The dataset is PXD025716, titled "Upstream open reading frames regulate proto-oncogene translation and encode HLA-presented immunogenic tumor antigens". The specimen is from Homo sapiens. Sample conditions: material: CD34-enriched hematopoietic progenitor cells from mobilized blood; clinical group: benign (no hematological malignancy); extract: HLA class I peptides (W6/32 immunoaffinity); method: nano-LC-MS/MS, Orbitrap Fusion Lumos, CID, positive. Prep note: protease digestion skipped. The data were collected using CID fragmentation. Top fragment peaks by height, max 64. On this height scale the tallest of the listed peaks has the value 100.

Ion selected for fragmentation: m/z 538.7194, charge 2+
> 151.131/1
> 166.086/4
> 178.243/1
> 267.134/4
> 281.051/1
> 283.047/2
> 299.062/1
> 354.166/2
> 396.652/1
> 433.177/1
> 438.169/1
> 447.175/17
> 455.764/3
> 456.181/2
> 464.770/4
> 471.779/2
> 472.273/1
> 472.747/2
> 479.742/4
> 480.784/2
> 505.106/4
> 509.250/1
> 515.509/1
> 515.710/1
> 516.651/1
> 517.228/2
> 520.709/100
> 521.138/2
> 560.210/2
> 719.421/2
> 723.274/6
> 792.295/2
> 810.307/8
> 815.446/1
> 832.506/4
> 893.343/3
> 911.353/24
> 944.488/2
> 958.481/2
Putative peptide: HYDGSYSTF
Confidence: confident
Other contenders: nothing close
Modified residues: none
Chemical formula: C49H61N11O17
Matched intensity: 34%
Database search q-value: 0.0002
From protein: Alpha-2-macroglobulin (A2M, P01023)
Location: 1020-1028
Neutral mass: 1075.424 Da
Stretches of unproven order: H1-S5
Marked peaks: b8 911.353, b8-H2O^2 447.175, b7 810.307, b6 723.274, y1 166.086, y2 267.134, b8-H2O 893.343, y3 354.166, b7-H2O 792.295, b5 560.210, y4 517.228, b8^2 456.181, b7-H2O^2 396.652